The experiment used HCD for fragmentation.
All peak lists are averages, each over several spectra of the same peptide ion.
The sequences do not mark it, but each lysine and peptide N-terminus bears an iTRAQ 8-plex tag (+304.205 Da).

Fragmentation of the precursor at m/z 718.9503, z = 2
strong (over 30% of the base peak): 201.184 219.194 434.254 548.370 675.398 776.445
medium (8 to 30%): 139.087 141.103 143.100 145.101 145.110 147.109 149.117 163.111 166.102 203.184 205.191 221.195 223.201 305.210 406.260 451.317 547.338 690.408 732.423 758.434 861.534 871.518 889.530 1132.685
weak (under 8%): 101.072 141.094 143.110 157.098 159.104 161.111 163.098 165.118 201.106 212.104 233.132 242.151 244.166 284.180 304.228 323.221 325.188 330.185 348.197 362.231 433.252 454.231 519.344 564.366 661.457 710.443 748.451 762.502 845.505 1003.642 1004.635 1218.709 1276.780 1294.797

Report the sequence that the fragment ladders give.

The precursor at m/z 718.9503 with charge 2+ has a neutral mass of 1435.886 Da.

The y-ion series, read from the C-terminus, with a start of 19.018 (water plus a proton):
y1 451.317: +432.299 = K(+304.21)
y2 548.370: +97.053 = P
y3 661.457: +113.087 = L/I
y4 762.502: +101.045 = T
y6 1003.642: +241.140 = a gap (could be L/I + Q, in either order)
From the end of the y ladder to the whole peptide (MH+): 433.25 = E with the terminal +304.21

b series, reading in from the N-terminus, initial value a proton (1.007):
b1 434.254: +433.247 = E with the terminal +304.21
b2 547.338: +113.084 = L/I
b3 675.398: +128.060 = Q
b4 776.445: +101.047 = T
b5 889.530: +113.085 = L/I
Difference between MH+ less water and the last b ion: 529.35 = a gap (could be K(+304.21) + P, in either order)

Spectrum assigned to ELQTIPK (calc. 1435.886 Da). Caveat: nothing in these steps tells L from I.

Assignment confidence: very strong
Peak assignments: 101.072 Imm-Q, 242.151 internal LQ, 305.210 tag ion, 406.260 a1, 434.254 b1, 451.317 y1, 519.344 a2, 547.338 b2, 548.370 y2, 661.457 y3, 675.398 b3, 710.443 precursor-NH3 2+, 748.451 a4, 758.434 b4-H2O, 762.502 y4, 776.445 b4, 861.534 a5, 871.518 b5-H2O, 889.530 b5, 1003.642 y6, 1004.635 y6 13C